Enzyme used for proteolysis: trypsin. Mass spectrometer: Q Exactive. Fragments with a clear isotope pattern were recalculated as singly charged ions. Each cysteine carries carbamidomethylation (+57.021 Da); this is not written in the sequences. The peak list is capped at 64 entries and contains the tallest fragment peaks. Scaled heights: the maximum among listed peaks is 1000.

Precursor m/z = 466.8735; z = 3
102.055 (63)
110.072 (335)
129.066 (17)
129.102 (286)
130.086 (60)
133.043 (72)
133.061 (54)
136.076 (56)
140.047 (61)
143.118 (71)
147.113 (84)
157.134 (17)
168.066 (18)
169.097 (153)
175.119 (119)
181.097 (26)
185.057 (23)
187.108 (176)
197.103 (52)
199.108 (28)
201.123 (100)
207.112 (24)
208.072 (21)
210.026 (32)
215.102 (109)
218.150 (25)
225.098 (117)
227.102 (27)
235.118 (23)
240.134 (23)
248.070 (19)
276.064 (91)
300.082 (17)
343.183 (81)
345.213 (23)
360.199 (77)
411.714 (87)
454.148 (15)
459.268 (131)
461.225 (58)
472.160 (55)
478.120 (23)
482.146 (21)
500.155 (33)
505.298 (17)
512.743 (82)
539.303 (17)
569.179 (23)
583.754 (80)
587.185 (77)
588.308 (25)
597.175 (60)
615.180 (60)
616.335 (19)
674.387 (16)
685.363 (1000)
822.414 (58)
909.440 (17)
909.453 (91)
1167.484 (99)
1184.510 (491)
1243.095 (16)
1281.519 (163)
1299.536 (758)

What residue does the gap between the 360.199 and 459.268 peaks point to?
The step is 99.069; valine (V) has residue mass 99.068 and matches it.

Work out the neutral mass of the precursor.
Applying (m/z − 1.00728) × 3 yields 1397.599 Da.

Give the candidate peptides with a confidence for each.
VDCDSHPEVGQR (99%)

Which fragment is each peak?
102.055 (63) [immonium E]
110.072 (335) [immonium H]
129.066 (17) [n/a]
129.102 (286) [n/a]
130.086 (60) [n/a]
133.043 (72) [immonium C(cam)]
133.061 (54) [n/a]
136.076 (56) [n/a]
140.047 (61) [n/a]
143.118 (71) [n/a]
147.113 (84) [n/a]
157.134 (17) [n/a]
168.066 (18) [n/a]
169.097 (153) [n/a]
175.119 (119) [y1]
181.097 (26) [n/a]
185.057 (23) [n/a]
187.108 (176) [a2]
197.103 (52) [SH-CO internal]
199.108 (28) [PE-CO internal]
201.123 (100) [n/a]
207.112 (24) [n/a]
208.072 (21) [n/a]
210.026 (32) [n/a]
215.102 (109) [b2]
218.150 (25) [n/a]
225.098 (117) [SH internal]
227.102 (27) [PE internal]
235.118 (23) [HP internal]
240.134 (23) [n/a]
248.070 (19) [DC-CO internal]
276.064 (91) [DC internal]
300.082 (17) [n/a]
343.183 (81) [y6++]
345.213 (23) [n/a]
360.199 (77) [y3]
411.714 (87) [y7++]
454.148 (15) [n/a]
459.268 (131) [y4]
461.225 (58) [n/a]
472.160 (55) [n/a]
478.120 (23) [DCDS internal]
482.146 (21) [n/a]
500.155 (33) [CDSH internal]
505.298 (17) [n/a]
512.743 (82) [y9++]
539.303 (17) [n/a]
569.179 (23) [n/a]
583.754 (80) [y10-H2O++]
587.185 (77) [n/a]
588.308 (25) [y5]
597.175 (60) [n/a]
615.180 (60) [n/a]
616.335 (19) [n/a]
674.387 (16) [n/a]
685.363 (1000) [y6]
822.414 (58) [y7]
909.440 (17) [n/a]
909.453 (91) [y8]
1167.484 (99) [y10-NH3]
1184.510 (491) [y10]
1243.095 (16) [n/a]
1281.519 (163) [y11-H2O]
1299.536 (758) [y11]